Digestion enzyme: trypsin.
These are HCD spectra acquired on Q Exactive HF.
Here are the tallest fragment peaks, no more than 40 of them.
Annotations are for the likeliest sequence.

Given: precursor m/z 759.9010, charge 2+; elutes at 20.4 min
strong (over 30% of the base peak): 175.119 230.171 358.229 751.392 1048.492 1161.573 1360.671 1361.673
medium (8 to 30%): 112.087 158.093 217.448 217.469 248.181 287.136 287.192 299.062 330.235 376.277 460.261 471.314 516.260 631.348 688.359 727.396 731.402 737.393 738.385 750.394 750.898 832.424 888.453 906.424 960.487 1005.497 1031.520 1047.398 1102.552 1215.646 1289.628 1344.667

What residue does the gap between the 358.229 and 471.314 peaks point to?
Subtraction gives 113.085, which matches the residue mass of leucine or isoleucine (L/I) (113.084).

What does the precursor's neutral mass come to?
The expression (m/z − 1.00728) × 2 evaluates to 1517.787 Da.

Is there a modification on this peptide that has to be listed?
Yes, list a TMT 6/10/11-plex tag on the N-terminus and carbamidomethylation on C3.

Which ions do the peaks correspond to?
- 175.119: y1 +R
- 888.453: y9
- 1048.492: y10 +C(cam)
- 1161.573: y11 +L
- 358.229: b1 +(tmt)-Q
- 471.314: b2 +L
- 631.348: b3 +C(cam)
- 688.359: b4 +G
- 832.424: b6 +GS
- 960.487: b7 +Q
- 1031.520: b8 +A
- 1102.552: b9 +A
- 1215.646: b10 +I
- 1344.667: b11 +E
- 158.093: y1-NH3
- 287.136: y2-NH3
- 330.235: a1
- 750.898: parent-H2O^2
- 751.392: parent-NH3^2
- 112.087: immonium R-NH3
- 230.171: tag ion

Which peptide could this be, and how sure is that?
(tmt)-QLC(cam)GGSQAAIER (confidence 99%)

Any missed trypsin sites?
None present.

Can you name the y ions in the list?
y1, y9, y10 and y11.